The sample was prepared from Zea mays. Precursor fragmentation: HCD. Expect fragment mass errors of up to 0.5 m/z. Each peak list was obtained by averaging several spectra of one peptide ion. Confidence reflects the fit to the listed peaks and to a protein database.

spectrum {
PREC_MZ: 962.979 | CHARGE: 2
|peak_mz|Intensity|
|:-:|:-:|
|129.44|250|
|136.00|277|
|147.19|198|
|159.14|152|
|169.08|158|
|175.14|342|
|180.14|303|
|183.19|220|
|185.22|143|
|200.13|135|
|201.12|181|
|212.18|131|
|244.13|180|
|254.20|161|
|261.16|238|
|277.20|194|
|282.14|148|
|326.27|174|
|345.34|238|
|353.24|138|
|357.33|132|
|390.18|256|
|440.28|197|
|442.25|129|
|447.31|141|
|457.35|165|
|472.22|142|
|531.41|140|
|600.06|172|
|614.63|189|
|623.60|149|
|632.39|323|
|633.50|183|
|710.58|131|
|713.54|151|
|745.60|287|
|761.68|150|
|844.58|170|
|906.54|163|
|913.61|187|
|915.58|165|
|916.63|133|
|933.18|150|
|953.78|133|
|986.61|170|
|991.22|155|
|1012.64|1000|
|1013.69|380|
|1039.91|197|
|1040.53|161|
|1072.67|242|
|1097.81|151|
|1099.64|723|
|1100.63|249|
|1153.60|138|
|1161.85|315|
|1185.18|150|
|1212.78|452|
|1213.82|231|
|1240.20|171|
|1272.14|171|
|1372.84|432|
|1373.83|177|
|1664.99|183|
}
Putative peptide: LM(+15.99)EYC(+57.02)LSPAVITLQDR - very high
Formula: C83H137N21O27S2; Intensity explained: 44%; Cleavages seen: 13 of 15
Interpreted peaks:
136.00  Y immonium
175.14  y1
261.16  b2
390.18  b3
531.41  y4
632.39  y5
745.60  y6
844.58  y7
906.54  y15^2
915.58  y8
1012.64  y9
1013.69  y9 13C
1099.64  y10
1100.63  y10 13C
1212.78  y11
1213.82  y11 13C
1372.84  y12
1373.83  y12 13C
1664.99  y14